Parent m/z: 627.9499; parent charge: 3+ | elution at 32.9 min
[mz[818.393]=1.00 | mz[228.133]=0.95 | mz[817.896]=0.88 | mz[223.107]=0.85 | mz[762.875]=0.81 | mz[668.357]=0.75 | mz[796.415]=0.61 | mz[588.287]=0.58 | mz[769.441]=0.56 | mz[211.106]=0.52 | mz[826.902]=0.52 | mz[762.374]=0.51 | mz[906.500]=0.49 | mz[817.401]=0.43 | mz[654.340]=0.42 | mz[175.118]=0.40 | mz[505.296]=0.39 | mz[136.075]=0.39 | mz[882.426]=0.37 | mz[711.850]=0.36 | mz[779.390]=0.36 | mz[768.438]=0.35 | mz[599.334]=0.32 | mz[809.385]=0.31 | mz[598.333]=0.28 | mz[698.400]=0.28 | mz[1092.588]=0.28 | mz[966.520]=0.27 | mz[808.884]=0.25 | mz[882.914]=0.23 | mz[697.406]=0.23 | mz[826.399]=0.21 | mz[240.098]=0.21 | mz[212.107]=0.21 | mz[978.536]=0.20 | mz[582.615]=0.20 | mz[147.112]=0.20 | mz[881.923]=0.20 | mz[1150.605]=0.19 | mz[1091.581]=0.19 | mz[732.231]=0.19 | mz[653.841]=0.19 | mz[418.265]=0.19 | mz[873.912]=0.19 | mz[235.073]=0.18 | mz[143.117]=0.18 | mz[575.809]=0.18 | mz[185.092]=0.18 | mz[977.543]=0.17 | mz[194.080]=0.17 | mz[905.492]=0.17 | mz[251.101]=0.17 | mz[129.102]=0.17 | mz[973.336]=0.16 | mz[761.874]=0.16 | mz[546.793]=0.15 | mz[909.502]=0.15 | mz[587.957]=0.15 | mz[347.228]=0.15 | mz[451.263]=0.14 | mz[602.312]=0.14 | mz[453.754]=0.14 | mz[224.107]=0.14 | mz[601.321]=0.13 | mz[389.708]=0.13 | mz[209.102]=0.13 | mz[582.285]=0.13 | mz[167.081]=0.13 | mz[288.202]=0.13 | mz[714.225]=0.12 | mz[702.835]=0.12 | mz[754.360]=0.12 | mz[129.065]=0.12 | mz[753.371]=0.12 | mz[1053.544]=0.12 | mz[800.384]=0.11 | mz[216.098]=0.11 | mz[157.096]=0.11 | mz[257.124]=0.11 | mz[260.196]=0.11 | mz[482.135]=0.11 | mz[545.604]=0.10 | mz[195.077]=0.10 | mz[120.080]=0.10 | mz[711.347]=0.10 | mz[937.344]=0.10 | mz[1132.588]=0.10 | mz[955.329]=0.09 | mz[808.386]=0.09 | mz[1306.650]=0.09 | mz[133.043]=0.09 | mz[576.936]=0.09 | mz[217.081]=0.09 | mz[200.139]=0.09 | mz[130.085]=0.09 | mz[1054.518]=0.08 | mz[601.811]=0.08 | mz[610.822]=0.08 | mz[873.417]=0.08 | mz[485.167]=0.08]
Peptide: SYSM[Oxidation]SC[Carbamidomethyl]PSGLQYSASLK
P(correct): 99%
PTMs: oxidation on M4 and carbamidomethylation on C6
Theoretical neutral mass: 1880.8285 Da
Precursor mass error: -0.3 ppm
Matched intensity: 26%
Taxon: Caenorhabditis elegans
Neutral mass: 1880.828 Da
Explained peaks:
147.112 y1
260.196 y2
347.228 y3
418.265 y4
505.296 y5
668.357 y6
796.415 y7
909.502 y8
966.520 y9
1053.544 y10
1150.605 y11
575.809 y11++
251.101 b2
485.167 b4
732.231 b6
973.336 b9
129.102 y1-H2O
130.085 y1-NH3
779.390 y7-NH3
389.708 y7-H2O++
1132.588 y11-H2O
714.225 b6-H2O
955.329 b9-H2O
223.107 a2
482.135 internal-SM[Oxidation]SC[Carbamidomethyl]
133.043 immonium C(cam)
136.075 immonium Y

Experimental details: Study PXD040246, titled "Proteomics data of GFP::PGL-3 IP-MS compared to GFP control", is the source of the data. Material from Caenorhabditis elegans was analysed. The sample: material: embryos; treatment: heat stress (26 °C); extract: GFP-Trap immunoprecipitation. Proteolysis was carried out with trypsin. Instrument: Orbitrap Exploris 480 (fragmentation by HCD).